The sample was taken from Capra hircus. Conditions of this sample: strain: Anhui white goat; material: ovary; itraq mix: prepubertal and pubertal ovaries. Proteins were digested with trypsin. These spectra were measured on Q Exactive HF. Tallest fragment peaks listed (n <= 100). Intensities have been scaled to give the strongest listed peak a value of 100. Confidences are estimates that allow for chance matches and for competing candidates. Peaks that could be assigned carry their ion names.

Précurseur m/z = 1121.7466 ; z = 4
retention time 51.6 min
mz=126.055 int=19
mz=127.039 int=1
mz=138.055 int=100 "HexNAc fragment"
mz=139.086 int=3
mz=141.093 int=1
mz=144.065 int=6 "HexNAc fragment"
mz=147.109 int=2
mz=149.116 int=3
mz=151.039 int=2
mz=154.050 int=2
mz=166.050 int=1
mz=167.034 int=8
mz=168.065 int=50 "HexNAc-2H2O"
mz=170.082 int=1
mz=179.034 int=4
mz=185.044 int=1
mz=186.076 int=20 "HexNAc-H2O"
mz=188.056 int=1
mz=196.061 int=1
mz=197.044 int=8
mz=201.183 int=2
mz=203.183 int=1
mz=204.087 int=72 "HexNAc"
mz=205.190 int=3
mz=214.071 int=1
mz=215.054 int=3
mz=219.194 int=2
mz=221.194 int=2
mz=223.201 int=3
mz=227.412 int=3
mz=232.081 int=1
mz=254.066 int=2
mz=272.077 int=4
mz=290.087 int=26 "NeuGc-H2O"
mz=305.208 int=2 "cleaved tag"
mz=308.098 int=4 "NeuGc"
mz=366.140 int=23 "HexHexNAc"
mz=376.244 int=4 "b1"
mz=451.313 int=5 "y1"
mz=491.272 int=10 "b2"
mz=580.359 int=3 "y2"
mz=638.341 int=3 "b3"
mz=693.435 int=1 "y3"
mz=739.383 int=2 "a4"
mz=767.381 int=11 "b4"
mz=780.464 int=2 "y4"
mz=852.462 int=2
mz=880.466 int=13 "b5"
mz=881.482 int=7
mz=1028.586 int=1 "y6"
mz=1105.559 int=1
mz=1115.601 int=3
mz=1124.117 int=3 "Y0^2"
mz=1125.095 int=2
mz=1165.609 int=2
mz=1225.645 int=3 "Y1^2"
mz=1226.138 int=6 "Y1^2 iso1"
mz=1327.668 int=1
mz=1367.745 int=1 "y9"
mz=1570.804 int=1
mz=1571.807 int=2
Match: [iTRAQ8plex]-ADFELPQN[Glycan:HexNAc4Hex5NeuGc2]FTSLEK[iTRAQ8plex]
Reliability: 90%
Other possibilities: none in contention
Mods: an iTRAQ 8-plex tag on the N-terminus, an N-glycan of composition HexNAc4Hex5NeuGc2 on N8 and an iTRAQ 8-plex tag on K14
Elemental formula: C172[13C]14H295N29[15N]2O94
Precursor mass error: -2.1 ppm
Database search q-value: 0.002